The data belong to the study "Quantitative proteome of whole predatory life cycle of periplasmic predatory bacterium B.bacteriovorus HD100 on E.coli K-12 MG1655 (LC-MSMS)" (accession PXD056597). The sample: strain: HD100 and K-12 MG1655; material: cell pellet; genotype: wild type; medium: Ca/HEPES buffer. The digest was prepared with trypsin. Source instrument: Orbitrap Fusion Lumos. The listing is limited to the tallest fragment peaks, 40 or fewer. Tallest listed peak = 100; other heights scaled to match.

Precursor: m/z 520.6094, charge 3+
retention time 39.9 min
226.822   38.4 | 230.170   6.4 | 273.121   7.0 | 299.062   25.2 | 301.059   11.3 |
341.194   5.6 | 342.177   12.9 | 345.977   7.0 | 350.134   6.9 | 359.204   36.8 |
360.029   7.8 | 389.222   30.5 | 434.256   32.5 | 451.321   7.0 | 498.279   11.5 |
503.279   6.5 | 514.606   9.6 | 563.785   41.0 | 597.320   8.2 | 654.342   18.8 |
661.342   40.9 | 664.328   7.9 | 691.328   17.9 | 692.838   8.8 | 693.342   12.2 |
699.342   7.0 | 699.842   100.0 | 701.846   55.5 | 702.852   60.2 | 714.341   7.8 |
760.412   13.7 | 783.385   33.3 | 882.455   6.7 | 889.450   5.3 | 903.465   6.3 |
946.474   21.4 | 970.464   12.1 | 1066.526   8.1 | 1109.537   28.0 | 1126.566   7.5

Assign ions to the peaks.
563.785 y9++ | 661.342 y5-NH3 | 359.204 y3 | 783.385 b4 | 434.256 b1 | 389.222 y6++ | 1109.537 y9-NH3 | 946.474 y8-NH3 | 654.342 b3 | 760.412 y6-NH3 | 342.177 y3-NH3 | 498.279 y4-NH3 | 514.606 parent-H2O+++ | 597.320 b2 | 1126.566 y9 | 350.134 internal-YGE | 882.455 b5 | 341.194 y3-H2O | 889.450 y7-NH3

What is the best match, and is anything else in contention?
[TMTpro]-EYGEVYRPSR
How sure: high, 99%

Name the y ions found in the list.
y3, y6 and y9.

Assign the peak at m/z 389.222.
The peak at m/z 389.222 belongs to y6++, i.e. the last 6 residues (VYRPSR), charge 2+.

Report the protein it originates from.
Ribosomal RNA small subunit methyltransferase H (rsmH, P62469), residues 182 to 191.